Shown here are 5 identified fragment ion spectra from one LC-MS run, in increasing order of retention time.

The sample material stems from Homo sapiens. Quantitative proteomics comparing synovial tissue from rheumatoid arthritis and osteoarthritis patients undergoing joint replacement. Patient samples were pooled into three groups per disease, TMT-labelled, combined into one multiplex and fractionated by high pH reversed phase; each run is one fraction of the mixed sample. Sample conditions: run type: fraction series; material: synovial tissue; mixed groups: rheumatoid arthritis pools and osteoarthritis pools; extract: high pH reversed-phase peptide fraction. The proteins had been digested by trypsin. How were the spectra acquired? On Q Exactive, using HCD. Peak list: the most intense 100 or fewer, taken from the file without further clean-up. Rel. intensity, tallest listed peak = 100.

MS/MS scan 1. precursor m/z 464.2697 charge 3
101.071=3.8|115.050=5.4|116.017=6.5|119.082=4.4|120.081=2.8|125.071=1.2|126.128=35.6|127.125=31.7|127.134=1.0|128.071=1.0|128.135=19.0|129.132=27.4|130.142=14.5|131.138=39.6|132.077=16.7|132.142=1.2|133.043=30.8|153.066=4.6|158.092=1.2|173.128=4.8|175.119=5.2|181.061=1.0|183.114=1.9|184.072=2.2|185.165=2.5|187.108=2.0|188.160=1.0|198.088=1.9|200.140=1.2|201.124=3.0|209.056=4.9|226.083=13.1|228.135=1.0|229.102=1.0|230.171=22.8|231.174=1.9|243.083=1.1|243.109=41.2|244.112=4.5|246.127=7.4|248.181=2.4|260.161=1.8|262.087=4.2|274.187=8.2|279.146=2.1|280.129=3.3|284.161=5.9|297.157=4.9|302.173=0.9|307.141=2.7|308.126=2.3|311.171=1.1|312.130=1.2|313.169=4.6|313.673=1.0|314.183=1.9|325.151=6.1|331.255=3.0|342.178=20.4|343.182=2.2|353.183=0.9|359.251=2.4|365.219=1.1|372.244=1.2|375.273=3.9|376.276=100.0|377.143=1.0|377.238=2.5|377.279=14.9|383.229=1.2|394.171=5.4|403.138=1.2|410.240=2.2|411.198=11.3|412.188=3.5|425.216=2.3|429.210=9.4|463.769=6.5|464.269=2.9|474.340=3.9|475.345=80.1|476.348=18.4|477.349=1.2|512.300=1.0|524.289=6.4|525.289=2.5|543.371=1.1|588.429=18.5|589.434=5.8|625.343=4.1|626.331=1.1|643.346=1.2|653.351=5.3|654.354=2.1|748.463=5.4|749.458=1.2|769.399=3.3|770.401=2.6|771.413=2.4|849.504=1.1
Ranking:
1. NQVSLTC[Carbamidomethyl]LVK[TMT6plex], probability 99%
Precursor mass error: +1.4 ppm
Neutral mass: 1389.787 Da
Order not fixed by the main ion series: N1-Q2
Labelled peaks:
376.276  y1 +K[TMT6plex]
475.345  y2 +V
588.429  y3 +L
748.463  y4 +C[Carbamidomethyl]
849.504  y5 +T
243.109  b2 +NQ
342.178  b3 +V
429.210  b4 +S
643.346  b6 +LT
359.251  y1-NH3
226.083  b2-NH3
325.151  b3-NH3
411.198  b4-H2O
412.188  b4-NH3
524.289  b5-H2O
314.183  a3
464.269  precursor 3+
173.128  SL-CO internal
183.114  SL-H2O internal
187.108  VS internal
200.140  QV-CO internal
201.124  SL internal
228.135  QV internal
262.087  TC[Carbamidomethyl] internal
284.161  SLT-H2O internal
302.173  SLT internal
101.071  immonium Q
133.043  immonium C(cam)
230.171  cleaved tag
126.128  tag reporter
127.125  tag reporter
127.134  tag reporter
128.135  tag reporter
129.132  tag reporter
130.142  tag reporter
131.138  tag reporter
132.142  tag reporter iso1
231.174  cleaved tag iso1
244.112  b2 iso1
343.182  b3 iso1
377.279  y1 iso1
476.348  y2 iso1
477.349  y2 iso2
525.289  b5-H2O iso1
589.434  y3 iso1

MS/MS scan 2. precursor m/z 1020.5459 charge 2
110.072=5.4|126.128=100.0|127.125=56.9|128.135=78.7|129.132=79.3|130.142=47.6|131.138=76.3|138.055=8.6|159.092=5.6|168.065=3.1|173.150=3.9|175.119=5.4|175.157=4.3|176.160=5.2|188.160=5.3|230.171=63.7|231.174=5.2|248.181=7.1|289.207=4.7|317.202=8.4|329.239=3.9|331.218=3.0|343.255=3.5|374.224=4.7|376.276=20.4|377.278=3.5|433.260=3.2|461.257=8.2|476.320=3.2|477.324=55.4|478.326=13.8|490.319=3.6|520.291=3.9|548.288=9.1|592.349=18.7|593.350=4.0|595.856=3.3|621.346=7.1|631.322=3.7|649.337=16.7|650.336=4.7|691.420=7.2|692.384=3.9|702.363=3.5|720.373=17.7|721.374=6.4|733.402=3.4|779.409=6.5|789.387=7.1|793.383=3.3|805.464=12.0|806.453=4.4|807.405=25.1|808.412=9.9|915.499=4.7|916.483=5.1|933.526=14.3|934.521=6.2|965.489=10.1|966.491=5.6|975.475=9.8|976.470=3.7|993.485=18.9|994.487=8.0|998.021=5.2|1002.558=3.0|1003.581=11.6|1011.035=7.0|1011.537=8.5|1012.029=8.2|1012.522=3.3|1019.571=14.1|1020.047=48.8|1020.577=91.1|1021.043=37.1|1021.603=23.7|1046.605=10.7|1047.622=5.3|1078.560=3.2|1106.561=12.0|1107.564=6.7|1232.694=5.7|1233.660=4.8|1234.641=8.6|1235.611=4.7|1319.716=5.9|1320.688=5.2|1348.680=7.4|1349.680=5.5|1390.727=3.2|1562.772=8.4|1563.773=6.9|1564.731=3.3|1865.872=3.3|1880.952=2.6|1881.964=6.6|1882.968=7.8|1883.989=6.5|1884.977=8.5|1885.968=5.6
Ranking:
1. [TMT6plex]-SGSSTASWIQNVDTK[TMT6plex] selected as M+1, probability 99%
From protein: Apolipoprotein B-100 (APOB, P04114)
Protein positions: 2241-2255
Neutral mass: 2039.077 Da (M+1 peak)
Order not fixed by the main ion series: none
Labelled peaks:
376.276  y1 +K[TMT6plex]
477.324  y2 +T
592.349  y3 +D
691.420  y4 +V
805.464  y5 +N
933.526  y6 +Q
1046.605  y7 +I
1232.694  y8 +W
1319.716  y9 +S
317.202  b1 +[TMT6plex]-S
374.224  b2 +G
461.257  b3 +S
548.288  b4 +S
649.337  b5 +T
720.373  b6 +A
807.405  b7 +S
993.485  b8 +W
1106.561  b9 +I
1348.680  b11 +QN
1562.772  b13 +VD
631.322  b5-H2O
702.363  b6-H2O
789.387  b7-H2O
975.475  b8-H2O
289.207  a1
433.260  a3
520.291  a4
621.346  a5
779.409  a7
965.489  a8
1011.035  precursor-H2O 2+
1020.047  precursor 2+
159.092  immonium W
230.171  cleaved tag
126.128  tag reporter
127.125  tag reporter
128.135  tag reporter
129.132  tag reporter
130.142  tag reporter
131.138  tag reporter
231.174  cleaved tag iso1
377.278  y1 iso1
478.326  y2 iso1
593.350  y3 iso1
650.336  b5 iso1
721.374  b6 iso1
808.412  b7 iso1
934.521  y6 iso1
966.491  a8 iso1
976.470  b8-H2O iso1
994.487  b8 iso1
1011.537  precursor-H2O 2+ iso1
1107.564  b9 iso1
1349.680  b11 iso1
1563.773  b13 iso1

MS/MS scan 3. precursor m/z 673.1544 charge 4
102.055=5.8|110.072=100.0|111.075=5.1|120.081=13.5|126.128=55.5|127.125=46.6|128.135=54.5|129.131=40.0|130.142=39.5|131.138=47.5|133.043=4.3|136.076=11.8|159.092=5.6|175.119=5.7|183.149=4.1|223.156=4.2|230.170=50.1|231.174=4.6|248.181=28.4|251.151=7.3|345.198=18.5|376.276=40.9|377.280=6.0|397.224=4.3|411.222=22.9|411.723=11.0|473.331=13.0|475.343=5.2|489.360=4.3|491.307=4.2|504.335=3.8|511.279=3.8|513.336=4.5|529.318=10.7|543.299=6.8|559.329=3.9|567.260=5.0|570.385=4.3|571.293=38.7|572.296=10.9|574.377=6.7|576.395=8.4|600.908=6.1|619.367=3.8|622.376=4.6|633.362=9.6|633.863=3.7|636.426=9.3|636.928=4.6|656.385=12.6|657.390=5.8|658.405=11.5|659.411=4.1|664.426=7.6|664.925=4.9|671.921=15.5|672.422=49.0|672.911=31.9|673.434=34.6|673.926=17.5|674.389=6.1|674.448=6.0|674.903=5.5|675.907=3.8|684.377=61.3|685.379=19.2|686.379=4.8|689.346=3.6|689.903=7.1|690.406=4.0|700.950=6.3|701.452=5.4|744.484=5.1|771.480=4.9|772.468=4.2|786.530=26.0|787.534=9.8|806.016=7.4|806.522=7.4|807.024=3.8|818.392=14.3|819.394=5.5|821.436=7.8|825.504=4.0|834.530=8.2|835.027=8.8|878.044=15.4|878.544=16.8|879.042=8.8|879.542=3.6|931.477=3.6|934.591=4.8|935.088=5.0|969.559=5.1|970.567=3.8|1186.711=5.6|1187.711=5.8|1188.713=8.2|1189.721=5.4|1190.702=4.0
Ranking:
1. [TMT6plex]-DPEIHLSGPLEAGK[TMT6plex]PITVK[TMT6plex] selected as M+1, probability 99%
From protein: Vascular cell adhesion protein 1 (VCAM1, P19320)
Protein positions: 118-136
Neutral mass: 2688.588 Da (M+1 peak)
Order not fixed by the main ion series: P2-E3, P9-L10, G13-K14, P15-I16
Labelled peaks:
376.276  y1 +K[TMT6plex]
475.343  y2 +V
576.395  y3 +T
786.530  y5 +PI
600.908  y7 2+ +GK[TMT6plex]
636.426  y8 2+ +A
700.950  y9 2+ +E
806.016  y11 2+ +PL
834.530  y12 2+ +G
878.044  y13 2+ +S
934.591  y14 2+ +L
345.198  b1 +[TMT6plex]-D
571.293  b3 +PE
684.377  b4 +I
821.436  b5 +H
411.222  b5 2+
511.279  b7 2+ +LS
543.299  a3
656.385  a4
223.156  IH-CO internal
251.151  IH internal
825.504  PLEAGK[TMT6plex] internal
102.055  immonium E
110.072  immonium H
230.170  cleaved tag
126.128  tag reporter
127.125  tag reporter
128.135  tag reporter
129.131  tag reporter
130.142  tag reporter
131.138  tag reporter
111.075  immonium H iso1
231.174  cleaved tag iso1
377.280  y1 iso1
411.723  b5 2+ iso1
572.296  b3 iso1
636.928  y8 2+ iso1
657.390  a4 iso1
685.379  b4 iso1
686.379  b4 iso2
701.452  y9 2+ iso1
787.534  y5 iso1
806.522  y11 2+ iso1
807.024  y11 2+ iso2
835.027  y12 2+ iso1
878.544  y13 2+ iso1
879.042  y13 2+ iso2
879.542  y13 2+ iso3
935.088  y14 2+ iso1

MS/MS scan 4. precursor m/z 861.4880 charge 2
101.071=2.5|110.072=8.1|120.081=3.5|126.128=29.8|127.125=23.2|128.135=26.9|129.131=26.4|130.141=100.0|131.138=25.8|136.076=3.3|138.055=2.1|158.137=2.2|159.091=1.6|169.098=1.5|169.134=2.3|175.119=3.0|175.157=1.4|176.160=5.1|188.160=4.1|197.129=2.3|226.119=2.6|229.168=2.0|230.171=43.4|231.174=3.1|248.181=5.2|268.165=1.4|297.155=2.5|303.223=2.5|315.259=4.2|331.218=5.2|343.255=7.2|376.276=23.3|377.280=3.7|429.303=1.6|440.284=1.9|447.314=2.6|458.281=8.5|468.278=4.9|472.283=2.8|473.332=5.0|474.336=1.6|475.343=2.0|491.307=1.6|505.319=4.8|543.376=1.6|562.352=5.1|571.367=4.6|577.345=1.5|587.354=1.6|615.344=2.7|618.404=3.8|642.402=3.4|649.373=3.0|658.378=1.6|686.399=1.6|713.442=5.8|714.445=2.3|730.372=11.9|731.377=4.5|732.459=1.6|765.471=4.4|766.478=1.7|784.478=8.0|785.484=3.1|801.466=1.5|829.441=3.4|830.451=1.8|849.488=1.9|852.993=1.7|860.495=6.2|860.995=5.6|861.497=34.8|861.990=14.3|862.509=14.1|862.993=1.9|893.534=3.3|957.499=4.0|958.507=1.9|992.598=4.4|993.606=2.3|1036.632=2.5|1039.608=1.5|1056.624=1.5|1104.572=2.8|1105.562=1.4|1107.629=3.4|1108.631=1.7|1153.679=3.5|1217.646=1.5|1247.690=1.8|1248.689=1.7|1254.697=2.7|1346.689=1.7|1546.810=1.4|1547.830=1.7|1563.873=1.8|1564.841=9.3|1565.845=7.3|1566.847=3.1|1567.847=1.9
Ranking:
1. [TMT6plex]-THFDVQFLEK[TMT6plex], probability 99%
Precursor mass error: +3.5 ppm
From protein: Myomesin-2 (MYOM2, P54296)
Protein positions: 274-283
Neutral mass: 1720.961 Da
Specificity: one end was not made by the enzyme
Order not fixed by the main ion series: none
Labelled peaks:
376.276  y1 +K[TMT6plex]
505.319  y2 +E
618.404  y3 +L
765.471  y4 +F
893.534  y5 +Q
992.598  y6 +V
1107.629  y7 +D
1254.697  y8 +F
331.218  b1 +[TMT6plex]-T
468.278  b2 +H
615.344  b3 +F
730.372  b4 +D
829.441  b5 +V
957.499  b6 +Q
1104.572  b7 +F
1217.646  b8 +L
1346.689  b9 +E
303.223  a1
440.284  a2
587.354  a3
101.071  immonium Q
110.072  immonium H
120.081  immonium F
230.171  cleaved tag
126.128  tag reporter
127.125  tag reporter
128.135  tag reporter
129.131  tag reporter
130.141  tag reporter
131.138  tag reporter
231.174  cleaved tag iso1
377.280  y1 iso1
731.377  b4 iso1
766.478  y4 iso1
830.451  b5 iso1
958.507  b6 iso1
993.606  y6 iso1
1108.631  y7 iso1

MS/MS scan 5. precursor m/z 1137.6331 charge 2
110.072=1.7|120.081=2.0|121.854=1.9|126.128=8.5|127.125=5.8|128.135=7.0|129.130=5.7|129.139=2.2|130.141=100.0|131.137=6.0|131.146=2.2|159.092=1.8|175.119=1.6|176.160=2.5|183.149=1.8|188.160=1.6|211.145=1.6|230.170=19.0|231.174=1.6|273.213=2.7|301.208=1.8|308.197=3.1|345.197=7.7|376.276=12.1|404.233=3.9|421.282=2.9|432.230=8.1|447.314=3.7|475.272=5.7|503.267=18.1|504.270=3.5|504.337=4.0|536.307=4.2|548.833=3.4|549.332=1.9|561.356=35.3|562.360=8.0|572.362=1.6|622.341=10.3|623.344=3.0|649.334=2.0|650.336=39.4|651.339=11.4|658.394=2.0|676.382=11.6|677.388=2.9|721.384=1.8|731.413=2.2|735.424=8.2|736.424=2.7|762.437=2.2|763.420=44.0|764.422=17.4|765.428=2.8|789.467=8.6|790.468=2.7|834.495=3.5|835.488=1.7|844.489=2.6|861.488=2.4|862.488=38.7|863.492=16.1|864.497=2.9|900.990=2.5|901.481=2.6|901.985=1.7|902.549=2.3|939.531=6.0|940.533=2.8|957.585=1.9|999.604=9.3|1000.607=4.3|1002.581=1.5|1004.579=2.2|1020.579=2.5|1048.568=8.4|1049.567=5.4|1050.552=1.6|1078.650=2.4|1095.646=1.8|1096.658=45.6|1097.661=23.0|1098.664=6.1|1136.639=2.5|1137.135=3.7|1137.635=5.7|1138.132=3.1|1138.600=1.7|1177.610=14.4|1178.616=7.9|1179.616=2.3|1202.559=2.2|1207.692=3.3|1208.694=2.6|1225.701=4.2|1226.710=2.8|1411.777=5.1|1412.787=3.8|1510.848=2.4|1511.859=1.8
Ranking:
1. [TMT6plex]-DSAFLVWEPPIIDGGAK[TMT6plex] selected as M+1, probability 99%
From protein: Titin (TTN, Q8WZ42)
Protein positions: 25057-25073
Neutral mass: 2273.252 Da (M+1 peak)
Order not fixed by the main ion series: none
Labelled peaks:
376.276  y1 +K[TMT6plex]
447.314  y2 +A
504.337  y3 +G
561.356  y4 +G
676.382  y5 +D
789.467  y6 +I
902.549  y7 +I
999.604  y8 +P
1096.658  y9 +P
548.833  y9 2+
1225.701  y10 +E
1411.777  y11 +W
1510.848  y12 +V
345.197  b1 +[TMT6plex]-D
432.230  b2 +S
503.267  b3 +A
650.336  b4 +F
763.420  b5 +L
862.488  b6 +V
1048.568  b7 +W
1177.610  b8 +E
1078.650  y9-H2O
1207.692  y10-H2O
404.233  a2
475.272  a3
622.341  a4
735.424  a5
834.495  a6
1020.579  a7
1137.135  precursor 2+
183.149  PI-CO internal
211.145  PI internal
308.197  PPI internal
421.282  PPII internal
536.307  PPIID internal
120.081  immonium F
159.092  immonium W
230.170  cleaved tag
126.128  tag reporter
127.125  tag reporter
128.135  tag reporter
129.130  tag reporter
129.139  tag reporter
130.141  tag reporter
131.137  tag reporter
131.146  tag reporter
231.174  cleaved tag iso1
504.270  b3 iso1
549.332  y9 2+ iso1
562.360  y4 iso1
623.344  a4 iso1
651.339  b4 iso1
677.388  y5 iso1
736.424  a5 iso1
764.422  b5 iso1
765.428  b5 iso2
790.468  y6 iso1
863.492  b6 iso1
864.497  b6 iso2
1000.607  y8 iso1
1049.567  b7 iso1
1097.661  y9 iso1
1098.664  y9 iso2
1137.635  precursor 2+ iso1
1138.132  precursor 2+ iso2
1178.616  b8 iso1
1179.616  b8 iso2
1208.694  y10-H2O iso1
1226.710  y10 iso1
1412.787  y11 iso1
1511.859  y12 iso1